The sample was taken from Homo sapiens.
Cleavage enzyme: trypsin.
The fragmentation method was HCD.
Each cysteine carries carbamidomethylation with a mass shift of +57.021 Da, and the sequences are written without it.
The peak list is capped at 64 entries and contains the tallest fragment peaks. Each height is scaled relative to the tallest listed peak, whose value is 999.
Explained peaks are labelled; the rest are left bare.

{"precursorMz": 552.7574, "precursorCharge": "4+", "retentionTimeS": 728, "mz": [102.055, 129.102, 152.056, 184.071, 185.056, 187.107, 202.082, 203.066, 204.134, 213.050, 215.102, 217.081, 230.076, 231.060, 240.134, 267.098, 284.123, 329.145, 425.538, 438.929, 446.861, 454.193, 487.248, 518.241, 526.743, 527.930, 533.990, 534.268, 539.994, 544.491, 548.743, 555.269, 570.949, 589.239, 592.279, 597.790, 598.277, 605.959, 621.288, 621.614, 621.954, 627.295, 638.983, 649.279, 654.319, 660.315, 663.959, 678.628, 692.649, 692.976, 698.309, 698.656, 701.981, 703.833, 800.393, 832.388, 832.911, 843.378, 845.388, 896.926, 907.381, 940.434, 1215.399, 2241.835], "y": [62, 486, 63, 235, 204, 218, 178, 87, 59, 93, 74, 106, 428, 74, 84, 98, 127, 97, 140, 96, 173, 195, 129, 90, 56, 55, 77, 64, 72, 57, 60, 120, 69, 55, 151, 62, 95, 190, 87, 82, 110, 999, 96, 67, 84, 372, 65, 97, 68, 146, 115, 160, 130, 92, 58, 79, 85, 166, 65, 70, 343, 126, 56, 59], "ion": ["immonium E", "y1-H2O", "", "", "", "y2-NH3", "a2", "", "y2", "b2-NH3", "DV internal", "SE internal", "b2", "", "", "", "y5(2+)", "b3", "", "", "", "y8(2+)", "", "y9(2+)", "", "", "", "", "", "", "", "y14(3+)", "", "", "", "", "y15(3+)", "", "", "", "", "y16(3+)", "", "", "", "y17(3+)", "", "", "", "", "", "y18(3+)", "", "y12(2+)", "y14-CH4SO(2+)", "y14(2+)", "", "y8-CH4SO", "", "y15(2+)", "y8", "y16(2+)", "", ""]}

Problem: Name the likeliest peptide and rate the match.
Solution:
* NDVSEEKDQKKPENEM[+15.9949]SGK - 0.99